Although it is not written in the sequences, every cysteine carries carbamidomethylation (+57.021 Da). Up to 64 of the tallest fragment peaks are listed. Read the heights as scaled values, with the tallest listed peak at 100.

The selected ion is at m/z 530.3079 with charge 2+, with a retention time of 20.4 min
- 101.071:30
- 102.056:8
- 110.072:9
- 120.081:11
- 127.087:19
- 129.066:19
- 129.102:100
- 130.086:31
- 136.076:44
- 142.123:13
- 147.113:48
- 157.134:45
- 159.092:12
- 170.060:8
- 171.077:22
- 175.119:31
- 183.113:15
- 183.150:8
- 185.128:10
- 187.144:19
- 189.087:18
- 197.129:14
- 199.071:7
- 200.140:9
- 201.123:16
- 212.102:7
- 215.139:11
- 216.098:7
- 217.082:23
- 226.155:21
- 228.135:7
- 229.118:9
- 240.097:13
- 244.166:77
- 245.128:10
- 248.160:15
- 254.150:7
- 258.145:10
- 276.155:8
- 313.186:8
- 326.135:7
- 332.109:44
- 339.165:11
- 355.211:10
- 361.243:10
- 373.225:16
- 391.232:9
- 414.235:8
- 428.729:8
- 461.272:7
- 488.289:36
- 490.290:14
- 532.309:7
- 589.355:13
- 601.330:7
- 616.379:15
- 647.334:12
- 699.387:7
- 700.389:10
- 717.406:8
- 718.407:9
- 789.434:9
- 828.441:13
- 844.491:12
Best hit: LTQQVELTK (confidence 99%)
Modifications: none; Elemental formula: C46H82N12O16; Calculated monoisotopic mass: 1058.5972 Da; Backbone bonds with an ion: 7 of 8; Protein's organism: Phaeodactylum tricornutum; Measured neutral mass: 1058.601 Da
Explained peaks: 147.113 y1, 248.160 y2, 361.243 y3, 490.290 y4, 589.355 y5, 717.406 y6, 215.139 b2, 129.102 y1-H2O, 130.086 y1-NH3, 700.389 y6-NH3, 828.441 y7-NH3, 414.235 y7-H2O^2, 197.129 b2-H2O, 187.144 a2, 101.071 imm Q, 102.056 imm E

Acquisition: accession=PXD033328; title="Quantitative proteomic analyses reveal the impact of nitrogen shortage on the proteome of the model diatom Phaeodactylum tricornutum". The biological material was derived from Phaeodactylum tricornutum. Experimental condition: strain: Pt1 CCMP2561; material: cells; time: 7 days. Enzymatic digestion was performed using trypsin. MS instrument: Q Exactive HF | fragmentation: HCD.